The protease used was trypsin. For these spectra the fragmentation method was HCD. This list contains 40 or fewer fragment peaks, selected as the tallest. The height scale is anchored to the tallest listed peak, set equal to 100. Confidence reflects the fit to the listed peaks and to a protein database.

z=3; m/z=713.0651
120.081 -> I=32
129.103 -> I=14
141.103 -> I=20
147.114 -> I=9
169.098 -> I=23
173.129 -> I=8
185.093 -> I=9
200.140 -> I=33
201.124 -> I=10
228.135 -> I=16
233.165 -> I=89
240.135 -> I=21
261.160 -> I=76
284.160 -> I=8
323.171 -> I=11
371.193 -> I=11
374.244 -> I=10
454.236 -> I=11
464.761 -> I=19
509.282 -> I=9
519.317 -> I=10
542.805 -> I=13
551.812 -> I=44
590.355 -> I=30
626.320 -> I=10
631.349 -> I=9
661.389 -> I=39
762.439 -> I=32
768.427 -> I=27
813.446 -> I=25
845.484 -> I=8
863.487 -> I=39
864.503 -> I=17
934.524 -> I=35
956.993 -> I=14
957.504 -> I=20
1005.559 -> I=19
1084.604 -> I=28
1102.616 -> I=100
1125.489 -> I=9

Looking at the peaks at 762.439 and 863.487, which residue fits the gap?
Observed difference: 101.048. Matching residue: threonine (T). Residue mass: 101.048.

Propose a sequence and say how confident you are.
1. FIISTSITTAPAATTAATSLAK [confident]

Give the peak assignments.
y12: 1102.616
a2: 233.165
b2: 261.160
y12++: 551.812
b8: 863.487
y7: 661.389
y10: 934.524
y2-H2O: 200.140
imm(F): 120.081
b7: 762.439
y6: 590.355
y12-H2O: 1084.604
int(AP): 169.098
int(APA): 240.135
int(AP-CO): 141.103
y11: 1005.559
y1-H2O: 129.103
y12-H2O++: 542.805
int(TTAP): 371.193
y5: 519.317
y2-NH3: 201.124
b3: 374.244
b6-H2O: 631.349
y1: 147.114
b8-H2O: 845.484

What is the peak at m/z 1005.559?
For m/z 1005.559, the assignment is y11: the last 11 residues (AATTAATSLAK), charge 1+.

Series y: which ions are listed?
y1, y5, y6, y7, y10, y11 and y12.

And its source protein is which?
Phosphatase and actin regulator 4 (PHACTR4, Q8IZ21), residues 198 to 219.

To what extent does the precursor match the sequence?
Expected m/z 713.0632; deviation +2.7 ppm.